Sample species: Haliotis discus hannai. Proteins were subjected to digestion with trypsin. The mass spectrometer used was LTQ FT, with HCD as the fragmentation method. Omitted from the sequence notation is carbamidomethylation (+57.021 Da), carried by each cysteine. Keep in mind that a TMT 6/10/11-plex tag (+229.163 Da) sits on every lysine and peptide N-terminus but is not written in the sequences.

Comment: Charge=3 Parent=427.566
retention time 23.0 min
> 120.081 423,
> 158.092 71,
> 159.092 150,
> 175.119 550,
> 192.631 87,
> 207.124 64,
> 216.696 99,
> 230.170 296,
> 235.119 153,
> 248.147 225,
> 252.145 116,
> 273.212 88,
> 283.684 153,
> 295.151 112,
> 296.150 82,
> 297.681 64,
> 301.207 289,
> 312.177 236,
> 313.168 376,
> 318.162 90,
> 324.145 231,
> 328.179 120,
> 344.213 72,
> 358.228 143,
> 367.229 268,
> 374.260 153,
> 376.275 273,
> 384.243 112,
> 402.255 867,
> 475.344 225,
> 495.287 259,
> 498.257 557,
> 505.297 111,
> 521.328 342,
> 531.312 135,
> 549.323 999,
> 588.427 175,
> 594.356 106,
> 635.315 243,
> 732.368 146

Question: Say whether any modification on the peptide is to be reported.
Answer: No, nothing to report.

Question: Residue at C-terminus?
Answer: Arginine (R).

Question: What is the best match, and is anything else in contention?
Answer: ATFPHWHR
How sure: high

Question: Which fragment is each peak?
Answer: 120.08 = F immonium, 158.09 = y1-NH3, 159.09 = W immonium, 175.12 = y1, 207.12 = int PH-CO, 230.17 = whole tag, 235.12 = int PH, 273.21 = a1, 295.15 = y2-NH3, 296.15 = int HW-CO, 301.21 = b1, 312.18 = y2, 318.16 = y4++, 324.15 = int HW, 374.26 = a2, 384.24 = b2-H2O, 402.26 = b2, 498.26 = y3, 521.33 = a3, 531.31 = b3-H2O, 549.32 = b3, 635.32 = y4, 732.37 = y5

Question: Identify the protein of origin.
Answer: Hemocyanin type 2 (A0A7R6MNQ8), residues 464 to 471 (shared; other genes: 1).